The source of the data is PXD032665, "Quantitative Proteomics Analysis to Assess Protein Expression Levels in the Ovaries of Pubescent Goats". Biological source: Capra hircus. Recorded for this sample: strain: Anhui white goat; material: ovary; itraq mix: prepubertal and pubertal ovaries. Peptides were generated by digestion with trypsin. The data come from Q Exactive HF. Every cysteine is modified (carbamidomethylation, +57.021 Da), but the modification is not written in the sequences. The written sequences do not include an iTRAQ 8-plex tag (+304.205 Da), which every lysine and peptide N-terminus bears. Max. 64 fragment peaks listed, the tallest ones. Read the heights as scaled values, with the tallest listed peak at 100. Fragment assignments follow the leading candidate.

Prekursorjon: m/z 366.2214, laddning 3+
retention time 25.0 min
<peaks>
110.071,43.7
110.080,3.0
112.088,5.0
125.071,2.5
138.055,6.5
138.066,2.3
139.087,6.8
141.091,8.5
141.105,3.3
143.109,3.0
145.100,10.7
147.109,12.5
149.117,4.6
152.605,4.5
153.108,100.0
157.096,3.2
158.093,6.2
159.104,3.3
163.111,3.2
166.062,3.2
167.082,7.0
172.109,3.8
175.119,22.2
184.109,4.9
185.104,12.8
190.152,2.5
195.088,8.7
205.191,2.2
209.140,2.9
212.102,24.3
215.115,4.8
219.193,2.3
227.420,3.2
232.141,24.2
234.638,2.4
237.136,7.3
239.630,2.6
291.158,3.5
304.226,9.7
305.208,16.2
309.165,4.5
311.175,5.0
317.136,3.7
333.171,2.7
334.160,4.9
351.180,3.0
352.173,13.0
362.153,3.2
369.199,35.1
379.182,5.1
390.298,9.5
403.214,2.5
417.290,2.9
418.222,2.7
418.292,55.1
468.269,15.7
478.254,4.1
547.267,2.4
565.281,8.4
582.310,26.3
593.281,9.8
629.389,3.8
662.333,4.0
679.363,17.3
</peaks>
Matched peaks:
| m/z | ion |
|---|---|
| 175.12 | y1 +R |
| 232.14 | y2 +G |
| 369.20 | y3 +H |
| 185.10 | y3++ |
| 468.27 | y4 +V |
| 234.64 | y4++ |
| 582.31 | y5 +N |
| 679.36 | y6 +P |
| 418.29 | b1 +L |
| 629.39 | b3 +PN |
| 158.09 | y1-NH3 |
| 215.12 | y2-NH3 |
| 352.17 | y3-NH3 |
| 565.28 | y5-NH3 |
| 662.33 | y6-NH3 |
| 390.30 | a1 |
| 184.11 | int. PN-CO |
| 195.09 | int. HG |
| 209.14 | int. VH-CO |
| 212.10 | int. PN |
| 237.14 | int. VH |
| 351.18 | int. NVH |
| 110.07 | immonium H |
| 112.09 | immonium R-NH3 |
ID: LPNVHGR (confidence 99%)
Formula: C41[13C]7H81N16[15N]O12
Mass error: -2.9 ppm
Bonds covered: 6 of 6
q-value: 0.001
Measured neutral mass: 1095.642 Da